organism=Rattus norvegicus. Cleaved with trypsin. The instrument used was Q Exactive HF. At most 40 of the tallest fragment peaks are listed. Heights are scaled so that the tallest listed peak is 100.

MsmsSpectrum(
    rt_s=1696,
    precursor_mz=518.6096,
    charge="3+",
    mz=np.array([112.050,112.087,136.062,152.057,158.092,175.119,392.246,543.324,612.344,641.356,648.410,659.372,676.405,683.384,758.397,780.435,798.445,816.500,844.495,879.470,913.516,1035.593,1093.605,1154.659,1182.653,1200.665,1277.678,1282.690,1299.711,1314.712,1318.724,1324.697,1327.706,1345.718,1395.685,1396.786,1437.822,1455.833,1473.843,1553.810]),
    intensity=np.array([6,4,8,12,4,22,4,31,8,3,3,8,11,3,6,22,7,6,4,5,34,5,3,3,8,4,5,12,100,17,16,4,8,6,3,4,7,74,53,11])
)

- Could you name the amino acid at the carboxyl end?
  That is arginine (R).

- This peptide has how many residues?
  It has 11 residues.

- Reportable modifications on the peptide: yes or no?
  Yes, it is modified: a TMTpro tag on the N-terminus and phosphorylation on S6.

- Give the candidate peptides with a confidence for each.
  [TMTpro]-SQRPAS[Phospho]PTAVR
Certainty: very strong

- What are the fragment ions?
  {"imm. R-NH3": 112.087, "y1-NH3": 158.092, "y1": 175.119, "b1": 392.246, "y5": 543.324, "y6-H3PO4": 612.344, "a3": 648.410, "b3": 676.405, "y7-H3PO4": 683.384, "y8-H3PO4": 780.435, "a5": 816.500, "b5": 844.495, "b6-H3PO4": 913.516, "b9-H3PO4": 1182.653, "p": 1553.810}

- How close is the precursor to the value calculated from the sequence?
  The calculated m/z is 518.6089, so the error is +1.4 ppm.

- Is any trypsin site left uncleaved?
  No.

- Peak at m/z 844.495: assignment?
  The signal at m/z 844.495 is annotated b5: the first 5 residues (SQRPA), charge 1+.

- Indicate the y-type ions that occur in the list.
  y1 and y5.